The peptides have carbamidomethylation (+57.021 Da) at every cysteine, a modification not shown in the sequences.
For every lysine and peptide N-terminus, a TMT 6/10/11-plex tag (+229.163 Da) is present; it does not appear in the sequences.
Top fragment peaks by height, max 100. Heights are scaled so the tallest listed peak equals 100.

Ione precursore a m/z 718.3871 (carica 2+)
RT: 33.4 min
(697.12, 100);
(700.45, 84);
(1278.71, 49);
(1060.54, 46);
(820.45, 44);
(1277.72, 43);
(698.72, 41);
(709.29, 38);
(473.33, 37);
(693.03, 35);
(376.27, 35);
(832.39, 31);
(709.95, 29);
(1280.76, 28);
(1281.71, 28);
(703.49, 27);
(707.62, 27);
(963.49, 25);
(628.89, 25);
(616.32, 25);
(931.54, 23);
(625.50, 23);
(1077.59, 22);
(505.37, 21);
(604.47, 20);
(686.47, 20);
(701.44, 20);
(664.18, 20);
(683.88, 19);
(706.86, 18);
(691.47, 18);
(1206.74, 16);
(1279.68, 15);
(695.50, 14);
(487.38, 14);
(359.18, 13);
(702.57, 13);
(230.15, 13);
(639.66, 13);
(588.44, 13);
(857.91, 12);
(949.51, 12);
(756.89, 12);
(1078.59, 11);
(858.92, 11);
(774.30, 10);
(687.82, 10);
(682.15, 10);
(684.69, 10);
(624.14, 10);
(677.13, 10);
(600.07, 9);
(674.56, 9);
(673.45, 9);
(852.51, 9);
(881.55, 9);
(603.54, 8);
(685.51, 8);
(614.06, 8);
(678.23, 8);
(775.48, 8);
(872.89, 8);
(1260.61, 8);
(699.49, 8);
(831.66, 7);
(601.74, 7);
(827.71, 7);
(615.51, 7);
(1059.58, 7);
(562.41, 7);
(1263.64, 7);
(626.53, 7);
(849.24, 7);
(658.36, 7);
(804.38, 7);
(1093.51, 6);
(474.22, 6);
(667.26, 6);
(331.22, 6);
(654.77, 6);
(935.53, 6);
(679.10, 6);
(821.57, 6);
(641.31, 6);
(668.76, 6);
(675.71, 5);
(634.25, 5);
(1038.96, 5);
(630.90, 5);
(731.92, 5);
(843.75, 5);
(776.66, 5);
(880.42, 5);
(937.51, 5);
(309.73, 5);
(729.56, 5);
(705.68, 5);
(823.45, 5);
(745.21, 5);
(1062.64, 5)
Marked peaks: 376.27 -> y1; 505.37 -> y2; 604.47 -> y3; 820.45 -> y5; 949.51 -> y6; 1077.59 -> y7; 359.18 -> b1; 616.32 -> b3; 703.49 -> b4; 832.39 -> b5; 931.54 -> b6; 1060.54 -> b7; 1059.58 -> y7-H2O; 331.22 -> a1; 588.44 -> a3; 487.38 -> b2 or y2-H2O; 709.29 -> precursor-H2O++; 821.57 -> y5 isotope; 1078.59 -> y7 isotope
Proposed sequence: EQESEVEK (prob. 99%)
Modified residues: only the fixed ones
Formula: C55[13C]8H104N12[15N]2O23
Explained intensity: 26%
Backbone bonds with an ion: 7 of 7
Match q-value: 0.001
Protein's organism: Mus musculus
Order taken from the database: none

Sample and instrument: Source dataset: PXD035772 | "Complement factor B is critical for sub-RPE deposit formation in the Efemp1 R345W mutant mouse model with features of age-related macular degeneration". The material is from Mus musculus. Digestion enzyme: trypsin. MS/MS on Orbitrap Fusion Lumos, fragmentation by CID. Low-resolution MS/MS; allow 0.5 m/z on fragment masses.